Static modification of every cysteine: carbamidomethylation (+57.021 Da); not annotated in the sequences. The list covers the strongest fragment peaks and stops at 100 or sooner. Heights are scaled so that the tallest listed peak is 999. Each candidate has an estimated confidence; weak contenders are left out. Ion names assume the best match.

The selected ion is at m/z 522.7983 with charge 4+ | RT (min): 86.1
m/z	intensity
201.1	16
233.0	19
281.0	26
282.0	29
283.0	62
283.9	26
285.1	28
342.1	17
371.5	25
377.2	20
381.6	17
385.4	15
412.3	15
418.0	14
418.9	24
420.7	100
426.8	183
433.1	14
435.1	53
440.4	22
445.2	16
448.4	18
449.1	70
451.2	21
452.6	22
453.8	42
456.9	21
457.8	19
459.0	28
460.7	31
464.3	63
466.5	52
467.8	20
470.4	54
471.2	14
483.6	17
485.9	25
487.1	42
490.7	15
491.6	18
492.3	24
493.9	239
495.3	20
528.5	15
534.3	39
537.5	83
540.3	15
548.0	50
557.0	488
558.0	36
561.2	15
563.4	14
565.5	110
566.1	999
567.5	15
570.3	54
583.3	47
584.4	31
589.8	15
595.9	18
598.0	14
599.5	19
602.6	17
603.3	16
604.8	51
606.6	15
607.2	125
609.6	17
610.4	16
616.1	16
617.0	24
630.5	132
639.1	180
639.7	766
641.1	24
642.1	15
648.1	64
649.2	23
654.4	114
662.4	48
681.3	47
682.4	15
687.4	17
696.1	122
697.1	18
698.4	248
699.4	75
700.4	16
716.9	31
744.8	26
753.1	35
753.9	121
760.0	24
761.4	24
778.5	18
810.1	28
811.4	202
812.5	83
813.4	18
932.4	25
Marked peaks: y4 = 534.3 | y5 = 662.4 | y6 = 761.4 | y8++ = 493.9 | y9++ = 537.5 | y10++ = 566.1 | y11++ = 639.7 | y11+++ = 426.8 | y12++ = 696.1 | y14++ = 810.1 | y17+++ = 654.4 | b4 = 470.4 | b5 = 583.3 | b6 = 698.4 | b7 = 811.4 | y10-H2O++ = 557.0 | y11-H2O++ = 630.5 | y11-H2O+++ = 420.7 | b4 M+1 = 471.2 | b6 M+1 = 699.4 | b7 M+1 = 812.5
Peptide: KLDLLDLFGSPKVKTERE
Est. probability: 0.99
Formula: C94H158N24O29
Calculated mass: 2087.1627 Da
Explained intensity: 62%
Bond coverage: 11 of 17
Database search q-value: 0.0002
Source protein: Eukaryotic translation initiation factor 4E-2 (tif452, O74743)
Precursor neutral mass: 2087.164 Da

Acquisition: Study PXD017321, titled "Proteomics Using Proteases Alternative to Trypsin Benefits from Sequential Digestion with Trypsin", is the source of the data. In terms of species, the sample is from Schizosaccharomyces pombe OY26. Sample conditions: strain: oy26; material: whole cell lysate; extract: in-gel digest with GluC. The protease used was Glu-C. Fragmentation by CID; spectra measured on LTQ Orbitrap Elite. The fragment scans are low resolution (about ±0.5 m/z).